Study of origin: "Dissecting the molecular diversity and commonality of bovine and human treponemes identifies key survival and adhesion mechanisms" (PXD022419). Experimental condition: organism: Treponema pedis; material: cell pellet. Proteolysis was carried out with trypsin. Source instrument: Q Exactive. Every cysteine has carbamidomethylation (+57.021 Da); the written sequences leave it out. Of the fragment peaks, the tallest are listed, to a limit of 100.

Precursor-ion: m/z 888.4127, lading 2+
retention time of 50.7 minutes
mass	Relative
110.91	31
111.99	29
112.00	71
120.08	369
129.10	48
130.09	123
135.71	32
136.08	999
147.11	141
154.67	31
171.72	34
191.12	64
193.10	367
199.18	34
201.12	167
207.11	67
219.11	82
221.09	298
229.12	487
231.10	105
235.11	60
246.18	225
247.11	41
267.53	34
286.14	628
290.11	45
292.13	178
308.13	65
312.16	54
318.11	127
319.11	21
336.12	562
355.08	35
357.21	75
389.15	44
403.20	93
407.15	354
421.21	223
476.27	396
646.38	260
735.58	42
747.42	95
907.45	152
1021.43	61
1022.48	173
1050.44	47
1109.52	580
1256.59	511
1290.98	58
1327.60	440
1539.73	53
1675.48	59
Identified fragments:
m/z 120.08: immonium F
m/z 129.10: y1-H2O
m/z 130.09: y1-NH3
m/z 136.08: immonium Y
m/z 147.11: y1
m/z 191.12: internal-AF-CO
m/z 193.10: internal-GY-CO
m/z 201.12: a2
m/z 207.11: internal-YA-CO
m/z 219.11: internal-AF
m/z 221.09: internal-GY
m/z 229.12: b2
m/z 231.10: internal-TE
m/z 235.11: internal-YA
m/z 246.18: y2
m/z 286.14: b3
m/z 292.13: internal-GYA
m/z 319.11: internal-CTG
m/z 336.12: internal-DGY
m/z 357.21: y3-H2O
m/z 407.15: internal-DGYA
m/z 476.27: y4
m/z 646.38: y6
m/z 747.42: y7
m/z 907.45: y8
m/z 1022.48: y9
m/z 1109.52: y10
m/z 1256.59: y11
Assignment: IDGYAFSDCTGLTEVK - almost certain
Mods: only the fixed ones; Formula: C77H118N18O28S; Calculated mass: 1774.8084 Da; Matched intensity: 81%; Bond coverage: 11 of 15; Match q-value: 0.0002; Protein: Surface antigen BspA (TPE_1291, S6A3Q6); Neutral mass: 1774.811 Da; Order not fixed by the main ion series: I1-D2, Y4-A5, G11-L12, T13-E14